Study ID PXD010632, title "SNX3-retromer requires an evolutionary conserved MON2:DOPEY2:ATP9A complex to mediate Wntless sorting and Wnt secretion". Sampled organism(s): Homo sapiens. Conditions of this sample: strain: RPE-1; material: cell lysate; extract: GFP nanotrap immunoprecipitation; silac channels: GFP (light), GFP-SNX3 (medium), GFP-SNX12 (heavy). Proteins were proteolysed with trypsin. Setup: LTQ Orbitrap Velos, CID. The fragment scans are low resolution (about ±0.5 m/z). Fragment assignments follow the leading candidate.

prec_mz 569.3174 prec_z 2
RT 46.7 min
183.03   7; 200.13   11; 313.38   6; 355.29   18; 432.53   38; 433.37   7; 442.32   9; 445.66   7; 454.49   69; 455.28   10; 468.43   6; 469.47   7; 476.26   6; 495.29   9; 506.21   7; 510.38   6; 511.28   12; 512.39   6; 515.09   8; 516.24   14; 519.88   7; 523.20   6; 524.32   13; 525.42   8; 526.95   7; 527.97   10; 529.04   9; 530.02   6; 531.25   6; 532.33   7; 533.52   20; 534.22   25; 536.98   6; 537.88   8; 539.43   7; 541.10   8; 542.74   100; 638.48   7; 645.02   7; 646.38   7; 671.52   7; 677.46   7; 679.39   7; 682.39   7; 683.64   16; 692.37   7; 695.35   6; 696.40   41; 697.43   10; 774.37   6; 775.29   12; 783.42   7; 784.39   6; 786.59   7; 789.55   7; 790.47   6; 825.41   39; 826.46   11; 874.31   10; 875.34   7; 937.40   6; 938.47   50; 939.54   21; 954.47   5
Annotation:
183.03 → b2-17
200.13 → b2
313.38 → b3
355.29 → y3
442.32 → b4
454.49 → y4
511.28 → y5
534.22 → y10(2+)
679.39 → y7-17
696.40 → y7
697.43 → y7+i
783.42 → b8
825.41 → y8
826.46 → y8+i
938.47 → y9
939.54 → y9+i
First choice: AQLEQGGVGIR(+10)
ID confidence: high
Elemental formula: C41[13C]6H82N12[15N]4O16
Mass error: +2.2 ppm
Explained intensity: 40%
Backbone bonds with an ion: 7 of 10
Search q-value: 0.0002
From protein: Coiled-coil and C2 domain-containing protein 1A (CC2D1A, Q6P1N0)
Location: 892-902
Order not fixed by the main ion series: Q5-G6, G9-R11